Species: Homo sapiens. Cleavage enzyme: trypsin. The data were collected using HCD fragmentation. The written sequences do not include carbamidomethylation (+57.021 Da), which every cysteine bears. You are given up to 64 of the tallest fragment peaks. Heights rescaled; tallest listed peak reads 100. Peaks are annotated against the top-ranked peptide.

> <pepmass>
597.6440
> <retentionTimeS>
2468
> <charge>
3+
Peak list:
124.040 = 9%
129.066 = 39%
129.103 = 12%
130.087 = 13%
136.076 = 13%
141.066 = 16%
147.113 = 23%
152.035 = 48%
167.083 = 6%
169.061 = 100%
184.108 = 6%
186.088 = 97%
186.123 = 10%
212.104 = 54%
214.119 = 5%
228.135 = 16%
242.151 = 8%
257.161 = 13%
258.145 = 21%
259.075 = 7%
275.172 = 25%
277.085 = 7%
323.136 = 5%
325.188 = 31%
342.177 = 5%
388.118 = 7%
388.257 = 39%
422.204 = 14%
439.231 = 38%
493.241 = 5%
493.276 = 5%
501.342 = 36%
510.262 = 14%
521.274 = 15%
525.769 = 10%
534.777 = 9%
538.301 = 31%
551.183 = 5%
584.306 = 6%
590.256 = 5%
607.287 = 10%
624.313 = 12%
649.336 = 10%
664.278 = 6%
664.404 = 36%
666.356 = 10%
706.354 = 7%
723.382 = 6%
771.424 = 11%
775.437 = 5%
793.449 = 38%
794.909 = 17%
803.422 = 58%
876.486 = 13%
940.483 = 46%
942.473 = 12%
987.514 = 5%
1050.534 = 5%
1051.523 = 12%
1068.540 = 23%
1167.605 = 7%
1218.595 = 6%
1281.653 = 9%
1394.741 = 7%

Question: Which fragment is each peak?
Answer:
147.113: y(1)
275.172: y(2)
388.257: y(3)
501.342: y(4)
664.404: y(5)
793.449: y(6)
940.483: y(7)
1068.540: y(8)
534.777: y(8)^2
1167.605: y(9)
584.306: y(9)^2
1281.653: y(10)
1394.741: y(11)
803.422: y(13)^2
186.088: b(2)
624.313: b(6)
723.382: b(7)
129.103: y(1)-H2O
130.087: y(1)-NH3
257.161: y(2)-H2O
258.145: y(2)-NH3
775.437: y(6)-H2O
876.486: y(7)-CH4SO
1050.534: y(8)-H2O
1051.523: y(8)-NH3
525.769: y(8)-H2O^2
771.424: y(13)-CH4SO^2
794.909: y(13)-NH3^2
169.061: b(2)-NH3
493.241: b(5)-NH3
607.287: b(6)-NH3
706.354: b(7)-NH3
184.108: int. PN-CO
186.123: int. NV-CO
212.104: int. PN
214.119: int. NV
228.135: int. NL
242.151: int. LQ
259.075: int. M(ox)E-H2O
277.085: int. M(ox)E
325.188: int. PNL
342.177: int. NLN
439.231: int. PNLN
538.301: int. PNLNV
666.356: int. PNLNVQ
136.076: immonium Y

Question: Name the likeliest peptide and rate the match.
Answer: GQPNLNVQM(ox)EYLLQK - confident

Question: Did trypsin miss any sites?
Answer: No missed cleavages.